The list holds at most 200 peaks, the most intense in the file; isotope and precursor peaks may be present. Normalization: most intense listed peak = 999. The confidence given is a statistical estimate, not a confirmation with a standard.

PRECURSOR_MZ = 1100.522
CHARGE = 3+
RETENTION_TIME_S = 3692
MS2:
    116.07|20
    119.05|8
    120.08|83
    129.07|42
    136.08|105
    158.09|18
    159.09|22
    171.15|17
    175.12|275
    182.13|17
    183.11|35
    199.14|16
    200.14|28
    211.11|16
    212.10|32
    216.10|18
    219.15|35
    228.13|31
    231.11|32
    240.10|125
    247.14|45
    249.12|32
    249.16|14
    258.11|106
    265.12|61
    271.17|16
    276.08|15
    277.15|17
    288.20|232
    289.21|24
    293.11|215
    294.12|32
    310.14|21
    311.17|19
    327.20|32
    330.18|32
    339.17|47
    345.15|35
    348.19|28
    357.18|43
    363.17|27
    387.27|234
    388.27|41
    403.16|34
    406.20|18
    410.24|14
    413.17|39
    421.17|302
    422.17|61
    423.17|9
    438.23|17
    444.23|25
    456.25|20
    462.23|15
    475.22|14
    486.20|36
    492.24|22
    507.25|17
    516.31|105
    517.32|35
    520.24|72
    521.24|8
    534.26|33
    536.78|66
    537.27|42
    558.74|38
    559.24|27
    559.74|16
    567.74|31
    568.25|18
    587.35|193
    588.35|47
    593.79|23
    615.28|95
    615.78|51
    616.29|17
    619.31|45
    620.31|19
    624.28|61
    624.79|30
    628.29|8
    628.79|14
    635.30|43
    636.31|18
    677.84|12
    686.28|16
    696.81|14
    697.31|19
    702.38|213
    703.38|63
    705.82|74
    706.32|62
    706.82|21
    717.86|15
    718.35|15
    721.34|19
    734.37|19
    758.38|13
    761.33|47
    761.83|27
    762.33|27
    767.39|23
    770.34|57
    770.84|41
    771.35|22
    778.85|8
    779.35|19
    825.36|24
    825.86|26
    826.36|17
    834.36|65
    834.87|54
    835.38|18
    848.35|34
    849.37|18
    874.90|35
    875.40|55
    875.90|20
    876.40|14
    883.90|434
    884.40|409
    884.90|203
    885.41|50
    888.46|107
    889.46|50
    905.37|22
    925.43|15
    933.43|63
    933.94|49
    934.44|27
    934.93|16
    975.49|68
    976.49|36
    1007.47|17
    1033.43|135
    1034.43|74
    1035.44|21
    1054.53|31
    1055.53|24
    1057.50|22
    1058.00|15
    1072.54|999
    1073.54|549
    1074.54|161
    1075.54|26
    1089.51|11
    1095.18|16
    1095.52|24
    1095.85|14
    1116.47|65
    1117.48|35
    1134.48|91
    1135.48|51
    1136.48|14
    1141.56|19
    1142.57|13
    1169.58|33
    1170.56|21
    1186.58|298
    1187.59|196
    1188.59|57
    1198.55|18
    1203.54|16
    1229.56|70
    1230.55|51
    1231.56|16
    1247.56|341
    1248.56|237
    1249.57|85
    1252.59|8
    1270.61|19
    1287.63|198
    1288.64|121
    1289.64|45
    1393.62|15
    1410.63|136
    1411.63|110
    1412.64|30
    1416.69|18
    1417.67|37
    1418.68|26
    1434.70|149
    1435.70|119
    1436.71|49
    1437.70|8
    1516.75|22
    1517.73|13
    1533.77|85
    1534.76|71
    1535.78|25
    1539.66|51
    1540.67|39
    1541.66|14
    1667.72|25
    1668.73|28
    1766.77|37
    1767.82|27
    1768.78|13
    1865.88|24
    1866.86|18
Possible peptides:
- (pyro)-QVDSPNHSGQTLYEQVVFTNPSWDAEVIR - 0.99
Modified residues: cyclisation to pyroglutamate on the N-terminus | Taxon: Homo sapiens | Residues the ladder does not order: Q1-V2, D3-S4, P5-H7
Explained peaks:
- 120.08: immonium F
- 136.08: immonium Y
- 158.09: y1-NH3
- 159.09: immonium W
- 171.15: int VV-CO
- 175.12: y1
- 183.11: a2
- 199.14: int VV
- 200.14: int QV-CO
- 211.11: b2
- 212.10: int PN
- 216.10: int TN
- 219.15: int VF-CO
- 228.13: int QV
- 231.11: int FT-H2O
- 240.10: int EQ-H2O
- 247.14: int VF
- 249.12: int FT
- 249.16: int LY-CO
- 258.11: int EQ
- 265.12: int YE-CO
- 271.17: y2-NH3
- 277.15: int LY
- 288.20: y2
- 289.21: y2 13C
- 293.11: int YE
- 294.12: int YE 13C
- 327.20: int QVV
- 330.18: int VFT-H2O
- 339.17: int EQV-H2O
- 345.15: int FTN-H2O
- 348.19: int VFT
- 357.18: int EQV
- 363.17: int FTN
- 387.27: y3
- 388.27: y3 13C
- 403.16: int YEQ-H2O
- 406.20: int LYE
- 413.17: b4
- 421.17: int YEQ
- 422.17: int YEQ 13C
- 423.17: int YEQ 13C2
- 456.25: int EQVV
- 462.23: int VFTN
- 486.20: int PSWD
- 507.25: int TLYE
- 516.31: y4
- 517.32: y4 13C
- 520.24: int YEQV
- 521.24: int YEQV 13C
- 534.26: int LYEQ
- 536.78: y9^2
- 537.27: y9^2 13C
- 558.74: b11-H2O^2
- 559.24: b11-H2O^2 13C
- 559.74: b11-H2O^2 13C2
- 567.74: b11^2
- 587.35: y5
- 588.35: y5 13C
- 593.79: y10^2
- 615.28: b12-H2O^2
- 615.78: b12-H2O^2 13C
- 616.29: b12-H2O^2 13C2
- 624.28: b12^2
- 624.79: b12^2 13C
- 686.28: int PSWDAE
- 696.81: b13-H2O^2
- 697.31: b13-NH3^2
- 702.38: y6
- 703.38: y6 13C
- 705.82: b13^2
- 706.32: b13^2 13C
- 706.82: b13^2 13C2
- 717.86: y12^2
- 718.35: y12^2 13C
- 758.38: y13-H2O^2
- 761.33: b7
- 762.33: b7 13C
- 767.39: y13^2
- 770.34: b14^2
- 770.84: b14^2 13C
- 771.35: b14^2 13C2
- 825.36: b15-H2O^2
- 825.86: b15-NH3^2
- 826.36: b15-NH3^2 13C
- 834.36: b15^2
- 834.87: b15^2 13C
- 848.35: b8
- 874.90: b16-H2O^2
- 875.40: b16-NH3^2
- 875.90: b16-NH3^2 13C
- 876.40: b16-NH3^2 13C2
- 883.90: b16^2
- 884.40: b16^2 13C
- 884.90: b16^2 13C2
- 885.41: b16^2 13C3
- 888.46: y7
- 889.46: y7 13C
- 905.37: b9
- 933.43: b17^2
- 933.94: b17^2 13C
- 934.44: b17^2 13C2
- 975.49: y8
- 976.49: y8 13C
- 1033.43: b10
- 1034.43: b10 13C
- 1035.44: b10 13C2
- 1054.53: y9-H2O
- 1055.53: y9-H2O 13C
- 1057.50: b19^2
- 1058.00: b19^2 13C
- 1072.54: y9
- 1073.54: y9 13C
- 1074.54: y9 13C2
- 1075.54: y9 13C3
- 1116.47: b11-H2O
- 1117.48: b11-H2O 13C
- 1134.48: b11
- 1135.48: b11 13C
- 1136.48: b11 13C2
- 1186.58: y10
- 1187.59: y10 13C
- 1188.59: y10 13C2
- 1229.56: b12-H2O
- 1247.56: b12
- 1248.56: b12 13C
- 1249.57: b12 13C2
- 1270.61: y11-NH3
- 1287.63: y11
- 1288.64: y11 13C
- 1289.64: y11 13C2
- 1410.63: b13
- 1411.63: b13 13C
- 1412.64: b13 13C2
- 1416.69: y12-H2O
- 1417.67: y12-NH3
- 1418.68: y12-NH3 13C
- 1434.70: y12
- 1435.70: y12 13C
- 1436.71: y12 13C2
- 1437.70: y12 13C3
- 1516.75: y13-NH3
- 1533.77: y13
- 1534.76: y13 13C
- 1539.66: b14
- 1540.67: b14 13C
- 1667.72: b15
- 1668.73: b15 13C
- 1865.88: b17

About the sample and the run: The sample originates from Homo sapiens. Digestion was done with trypsin. Fragmentation: HCD.